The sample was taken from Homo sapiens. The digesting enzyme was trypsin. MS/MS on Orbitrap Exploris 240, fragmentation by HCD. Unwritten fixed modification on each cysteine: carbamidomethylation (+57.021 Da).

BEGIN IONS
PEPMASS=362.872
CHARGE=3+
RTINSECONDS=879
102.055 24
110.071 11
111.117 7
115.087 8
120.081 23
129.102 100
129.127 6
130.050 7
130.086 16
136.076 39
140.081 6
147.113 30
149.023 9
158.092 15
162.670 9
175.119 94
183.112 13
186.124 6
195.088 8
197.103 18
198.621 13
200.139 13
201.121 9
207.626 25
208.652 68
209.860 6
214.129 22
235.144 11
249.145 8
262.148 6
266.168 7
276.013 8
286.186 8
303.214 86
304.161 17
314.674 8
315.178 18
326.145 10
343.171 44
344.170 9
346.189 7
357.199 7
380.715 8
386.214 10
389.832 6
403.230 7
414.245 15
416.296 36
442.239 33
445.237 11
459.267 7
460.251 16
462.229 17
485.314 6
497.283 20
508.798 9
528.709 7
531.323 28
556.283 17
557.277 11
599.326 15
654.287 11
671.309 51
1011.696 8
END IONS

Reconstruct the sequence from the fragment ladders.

The uncharged mass of the precursor at m/z 362.872 (3+) is 1085.594 Da.

From the C-terminus, the y series, with water plus one proton (19.018) as its origin:
y1 175.119: +156.101 = R
y2 303.214: +128.095 = K
y3 416.296: +113.082 = L/I
y4 531.323: +115.027 = D
Whole peptide (MH+) minus the last y ion: 555.28 = an unread stretch

Stepping through the b ions from the N-terminus, beginning from a proton (1.007):
b2 214.129: +213.122 = a gap (could be G + R, or N + V, in either order)
b3 343.171: +129.042 = E
b4 442.239: +99.068 = V
b5 556.283: +114.044 = N
b6 671.309: +115.026 = D
Last b ion to MH+ minus water: 397.28 = an unread stretch

Reading, N- to C-terminus: [213.122]EVNDLKR (unresolved stretches are given as masses). Mass does not tell L from I, so L stands for either.

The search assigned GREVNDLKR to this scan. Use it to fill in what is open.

213.122 = GR (calculated 213.123)
The peptide's calculated mass is 1085.594 Da.

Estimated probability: 99%
Ions assigned: 175.119 y1, 303.214 y2, 208.652 y3 2+, 671.309 b6, 343.171 b3, 416.296 y3, 442.239 b4, 531.323 y4, 102.055 imm(E), 214.129 b2, 197.103 b2-NH3, 315.178 a3, 556.283 b5, 158.092 y1-NH3, 414.245 a4, 200.139 y3-NH3 2+, 654.287 b6-NH3, 326.145 b3-NH3, 286.186 y2-NH3, 314.674 y5-NH3 2+, 266.168 y4 2+, 357.199 precursor-NH3 3+